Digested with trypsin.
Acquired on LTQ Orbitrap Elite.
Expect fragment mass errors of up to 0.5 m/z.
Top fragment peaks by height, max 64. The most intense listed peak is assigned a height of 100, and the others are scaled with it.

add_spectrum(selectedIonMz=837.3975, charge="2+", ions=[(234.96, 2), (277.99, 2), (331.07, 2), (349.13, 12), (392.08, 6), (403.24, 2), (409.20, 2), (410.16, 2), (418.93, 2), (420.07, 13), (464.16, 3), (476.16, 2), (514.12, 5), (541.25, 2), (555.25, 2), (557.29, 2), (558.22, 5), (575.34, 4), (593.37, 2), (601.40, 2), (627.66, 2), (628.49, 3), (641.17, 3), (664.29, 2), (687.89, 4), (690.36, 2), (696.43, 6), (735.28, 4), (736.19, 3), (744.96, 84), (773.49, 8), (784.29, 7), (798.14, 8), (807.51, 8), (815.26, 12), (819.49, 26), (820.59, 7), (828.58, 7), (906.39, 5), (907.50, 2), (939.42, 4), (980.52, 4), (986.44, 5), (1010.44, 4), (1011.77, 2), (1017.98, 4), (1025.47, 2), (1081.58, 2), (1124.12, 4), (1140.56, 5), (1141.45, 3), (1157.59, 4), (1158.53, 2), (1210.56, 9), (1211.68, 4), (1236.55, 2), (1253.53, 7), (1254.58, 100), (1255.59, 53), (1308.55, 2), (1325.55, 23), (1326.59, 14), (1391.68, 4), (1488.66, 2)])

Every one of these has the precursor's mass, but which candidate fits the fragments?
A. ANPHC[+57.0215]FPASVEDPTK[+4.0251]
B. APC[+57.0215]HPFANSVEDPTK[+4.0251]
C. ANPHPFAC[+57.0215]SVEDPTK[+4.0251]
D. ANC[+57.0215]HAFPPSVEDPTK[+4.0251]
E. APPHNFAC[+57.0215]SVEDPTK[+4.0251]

Chosen: C (ANPHPFAC[+57.0215]SVEDPTK[+4.0251]). Matches (b and y ions) = 14 for A, 7 for B, 19 for C, 10 for D and 13 for E.

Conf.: 99%
Marked peaks: 349.13 = y3, 403.24 = b4-NH3, 420.07 = b4, 464.16 = y4, 575.34 = y5-H2O, 593.37 = y5, 664.29 = b6, 696.43 = y12^2, 735.28 = b7, 744.96 = y13^2, 939.42 = y8, 1010.44 = y9, 1081.58 = b10, 1140.56 = y10-NH3, 1141.45 = y10-NH3 isotope, 1157.59 = y10, 1158.53 = y10 isotope, 1210.56 = b11, 1211.68 = b11 isotope, 1236.55 = y11-H2O, 1254.58 = y11, 1255.59 = y11 isotope, 1308.55 = b12-NH3, 1325.55 = b12, 1326.59 = b12 isotope, 1391.68 = y12, 1488.66 = y13